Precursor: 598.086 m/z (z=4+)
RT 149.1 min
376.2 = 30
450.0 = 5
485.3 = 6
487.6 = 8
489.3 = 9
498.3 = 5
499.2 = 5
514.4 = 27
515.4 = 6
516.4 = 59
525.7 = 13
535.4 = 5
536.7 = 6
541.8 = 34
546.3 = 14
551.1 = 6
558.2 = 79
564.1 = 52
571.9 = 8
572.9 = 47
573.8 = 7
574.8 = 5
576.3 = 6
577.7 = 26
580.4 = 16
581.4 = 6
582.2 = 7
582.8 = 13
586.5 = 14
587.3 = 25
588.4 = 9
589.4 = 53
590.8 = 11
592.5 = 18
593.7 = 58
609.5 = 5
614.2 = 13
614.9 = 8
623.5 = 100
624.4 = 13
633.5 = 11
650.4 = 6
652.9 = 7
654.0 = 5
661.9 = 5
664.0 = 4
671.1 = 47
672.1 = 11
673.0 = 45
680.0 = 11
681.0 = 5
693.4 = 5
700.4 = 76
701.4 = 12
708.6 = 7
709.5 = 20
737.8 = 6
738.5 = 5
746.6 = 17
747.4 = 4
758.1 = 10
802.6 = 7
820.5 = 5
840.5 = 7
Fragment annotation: 376.2 = y1 +K[+229.1629], 516.4 = y7++, 673.0 = y10++ +VTL, 746.6 = y11++ +M[+15.9949], 587.3 = b3 +[+229.1629]-IED, 700.4 = b4 +L, 680.0 = b10++, 671.1 = b10-H2O++, 572.9 = y8++ or b8++, 623.5 = y9++ or b9++, 593.7 = parent-H2O++++, 588.4 = b3 13C, 701.4 = b4 13C
Hits:
1. [+229.1629]-IEDLPTM[+15.9949]VTLGNSFLHK[+229.1629] (confidence 99%)
PTMs: a TMT 6/10/11-plex tag on the N-terminus, oxidation on M7 and a TMT 6/10/11-plex tag on K17
Elemental formula: C102[13C]8H179N23[15N]2O31S
Calculated mass: 2388.3129 Da
Matched intensity: 46%
Bonds covered: 6 of 16
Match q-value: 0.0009
Neutral mass: 2388.315 Da

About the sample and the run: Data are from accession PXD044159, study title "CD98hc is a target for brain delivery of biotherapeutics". The biological material was derived from Homo sapiens. The digestion used trypsin. Instrument = Orbitrap Fusion; fragmentation = CID. Fragment masses are of low resolution, good to about 0.5 m/z.